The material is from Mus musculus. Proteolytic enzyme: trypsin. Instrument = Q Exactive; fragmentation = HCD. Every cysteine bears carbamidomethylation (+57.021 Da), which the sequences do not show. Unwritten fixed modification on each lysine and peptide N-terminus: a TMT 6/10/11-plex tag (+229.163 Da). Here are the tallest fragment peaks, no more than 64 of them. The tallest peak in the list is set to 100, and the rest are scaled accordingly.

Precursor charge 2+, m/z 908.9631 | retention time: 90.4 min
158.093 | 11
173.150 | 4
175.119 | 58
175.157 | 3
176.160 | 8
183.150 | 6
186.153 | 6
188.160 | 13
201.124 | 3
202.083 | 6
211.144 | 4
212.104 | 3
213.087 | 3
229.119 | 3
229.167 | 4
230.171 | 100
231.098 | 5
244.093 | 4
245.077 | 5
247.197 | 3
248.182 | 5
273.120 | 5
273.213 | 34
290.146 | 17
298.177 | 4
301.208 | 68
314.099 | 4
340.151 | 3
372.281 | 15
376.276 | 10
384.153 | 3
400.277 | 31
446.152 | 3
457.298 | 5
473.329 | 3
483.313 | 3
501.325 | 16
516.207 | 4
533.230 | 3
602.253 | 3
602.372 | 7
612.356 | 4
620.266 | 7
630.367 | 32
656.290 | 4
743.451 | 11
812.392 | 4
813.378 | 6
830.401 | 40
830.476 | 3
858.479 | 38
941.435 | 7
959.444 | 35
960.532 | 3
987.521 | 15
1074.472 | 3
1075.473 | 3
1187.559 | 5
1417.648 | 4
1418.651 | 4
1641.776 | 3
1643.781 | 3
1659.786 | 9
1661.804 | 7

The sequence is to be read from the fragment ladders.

Precursor: m/z 908.9631; charge: 2+; neutral mass: 1815.912 Da.

For the y series, read from the C-terminus and start from water plus a proton (19.018):
y1 175.119: +156.101 = R
y2 290.146: +115.027 = D
y4 533.230: +243.084 = maybe D + Q, or E + N, or G + W; order not shown
y5 620.266: +87.036 = S
y7 830.401: +210.135 = maybe L/I + P; order not shown
y8 959.444: +129.043 = E
y9 1074.472: +115.028 = perhaps D
y10 1187.559: +113.087 = L/I
y12 1417.648: +230.089 = maybe E + T, or M + V; order not shown
Taking the last y ion from MH+ leaves 399.27 = maybe A + V, or G + L/I, after taking off the terminal +229.16; order not shown

b ladder, starting at 1.007 for a proton, read from the N-terminus:
b1 301.208: +300.201 = A with the terminal +229.16
b2 400.277: +99.069 = V
b3 501.325: +101.048 = T
b4 630.367: +129.042 = E
b5 743.451: +113.084 = L/I
b6 858.479: +115.028 = perhaps D
b7 987.521: +129.042 = E

Sequence with mass gaps: AVTEL<115.028>E<210.135>S<243.084>DR. Read L as L or I.

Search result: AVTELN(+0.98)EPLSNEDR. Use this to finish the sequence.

The gap of 115.028 is N(+0.98), calculated 115.027.
The gap of 210.135 is PL, calculated 210.137.
The gap of 243.084 is NE, calculated 243.086.
Its calculated mass is 1815.905 Da, and the precursor gives 1815.912.

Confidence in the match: 0.99
Matched peaks:
| m/z | ion |
|---|---|
| 230.171 | whole tag |
| 301.208 | b1 |
| 175.119 | y1 |
| 830.401 | y7 |
| 858.479 | b6 |
| 959.444 | y8 |
| 273.213 | a1 |
| 630.367 | b4 |
| 400.277 | b2 |
| 290.146 | y2 |
| 501.325 | b3 |
| 372.281 | a2 |
| 987.521 | b7 |
| 743.451 | b5 |
| 158.093 | y1-NH3 |
| 602.372 | a4 |
| 620.266 | y5 |
| 941.435 | y8-H2O |
| 813.378 | y7-NH3 |
| 183.150 | internal PL-CO |
| 202.083 | internal SN |
| 245.077 | internal N(+0.98)E |
| 231.098 | internal TE |
| 273.120 | y2-NH3 |
| 1187.559 | y10 |
| 211.144 | internal PL |
| 1418.651 | y12 isotope |
| 516.207 | y4-NH3 |
| 812.392 | y7-H2O |
| 612.356 | b4-H2O |
| 298.177 | internal PLS |
| 656.290 | internal PLSNED |
| 1417.648 | y12 |
| 244.093 | internal NE |
| 201.124 | internal VT |
| 483.313 | b3-H2O |
| 1075.473 | y9 isotope |
| 229.119 | internal LN(+0.98) |
| 473.329 | a3 |
| 446.152 | internal SNED |
| 1074.472 | y9 |
| 213.087 | internal TE-H2O |
| 533.230 | y4 |
| 602.253 | y5-H2O |